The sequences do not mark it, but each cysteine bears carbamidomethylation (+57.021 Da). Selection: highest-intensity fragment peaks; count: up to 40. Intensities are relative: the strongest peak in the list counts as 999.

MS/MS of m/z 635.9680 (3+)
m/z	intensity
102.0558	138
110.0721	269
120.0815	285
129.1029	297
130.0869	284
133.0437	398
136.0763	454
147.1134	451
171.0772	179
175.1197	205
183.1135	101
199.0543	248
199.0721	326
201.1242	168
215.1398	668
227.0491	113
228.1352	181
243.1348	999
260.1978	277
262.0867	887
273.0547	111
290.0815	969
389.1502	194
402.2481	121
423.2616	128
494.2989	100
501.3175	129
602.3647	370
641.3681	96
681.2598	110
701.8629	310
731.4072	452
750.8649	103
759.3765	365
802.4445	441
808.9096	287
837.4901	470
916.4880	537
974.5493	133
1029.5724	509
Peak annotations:
102.0558: imm. E
110.0721: imm. H
120.0815: imm. F
129.1029: y1-H2O
130.0869: y1-NH3
133.0437: a1
136.0763: imm. Y
147.1134: y1
260.1978: y2
262.0867: a2
290.0815: b2
389.1502: b3
423.2616: y3
494.2989: y4
641.3681: y5
701.8629: y12++
750.8649: y13-NH3++
759.3765: y13++
808.9096: y14++
837.4901: y7
974.5493: y8
Sequences that fit:
#1 CEVN(deam)GQNEHPVFAYLK (almost certain)
Elemental formula: C84H124N22O27S | Theoretical neutral mass: 1904.8727 Da | Source protein: Glutathione peroxidase 2 (GPX2, P18283) | Species: Homo sapiens | Observed mass: 1904.882 Da | Residues whose order the peaks leave open: C1-E2, G5-E8, P10-V11

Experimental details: Derived from Homo sapiens. Sample conditions: material: colorectal tissue, microdissected cells (FFPE); clinical group: adenoma. Protein digestion was performed with trypsin. Fragmented by HCD.